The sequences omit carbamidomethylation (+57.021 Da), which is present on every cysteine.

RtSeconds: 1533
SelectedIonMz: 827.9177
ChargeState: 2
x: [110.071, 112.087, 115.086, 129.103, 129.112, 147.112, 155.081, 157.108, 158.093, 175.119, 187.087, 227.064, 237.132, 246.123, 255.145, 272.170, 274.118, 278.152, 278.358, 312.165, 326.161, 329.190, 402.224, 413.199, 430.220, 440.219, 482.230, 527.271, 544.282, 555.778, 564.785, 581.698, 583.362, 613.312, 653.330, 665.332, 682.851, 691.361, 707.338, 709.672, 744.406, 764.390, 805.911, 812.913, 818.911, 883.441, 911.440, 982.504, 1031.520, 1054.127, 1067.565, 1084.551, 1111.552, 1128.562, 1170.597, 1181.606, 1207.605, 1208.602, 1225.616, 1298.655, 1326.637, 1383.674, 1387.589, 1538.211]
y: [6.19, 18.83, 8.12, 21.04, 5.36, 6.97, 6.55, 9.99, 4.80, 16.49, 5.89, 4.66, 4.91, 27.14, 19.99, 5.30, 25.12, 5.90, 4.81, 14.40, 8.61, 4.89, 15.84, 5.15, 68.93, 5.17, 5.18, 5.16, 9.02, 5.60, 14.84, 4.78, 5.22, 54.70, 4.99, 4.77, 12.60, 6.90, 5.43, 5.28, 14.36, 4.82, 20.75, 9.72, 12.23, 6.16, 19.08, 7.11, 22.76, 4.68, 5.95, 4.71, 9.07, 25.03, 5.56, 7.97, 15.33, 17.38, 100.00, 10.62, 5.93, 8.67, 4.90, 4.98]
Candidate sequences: {"SWRPPGTEVTSQGPR": 0.99}
Modifications: none; Molecular formula: C71H111N23O23; Calculated mass: 1653.8223 Da; Matched intensity: 73%; Observed mass: 1653.821 Da
Ion assignments: y1 = 175.119; y2 = 272.170; y3 = 329.190; y5 = 544.282; y7 = 744.406; y11 = 1128.562; y11²⁺ = 564.785; y12 = 1225.616; y12²⁺ = 613.312; y13²⁺ = 691.361; b2 = 274.118; b3 = 430.220; b4 = 527.271; b8 = 911.440; b10 = 1111.552; b12 = 1326.637; b13 = 1383.674; y1-H2O = 157.108; y1-NH3 = 158.093; y2-NH3 = 255.145; y3-NH3 = 312.165; y11-H2O²⁺ = 555.778; y12-H2O = 1207.605; y13-NH3²⁺ = 682.851; b7-H2O = 764.390; a2 = 246.123; a3 = 402.224; a8 = 883.441; a12 = 1298.655; parent-H2O²⁺ = 818.911; internal PG = 155.081; immonium R-NH3 = 112.087; immonium R = 129.112; y12-H2O isotope = 1208.602

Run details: Fragmentation used: HCD. Origin: chemical peptide synthesis.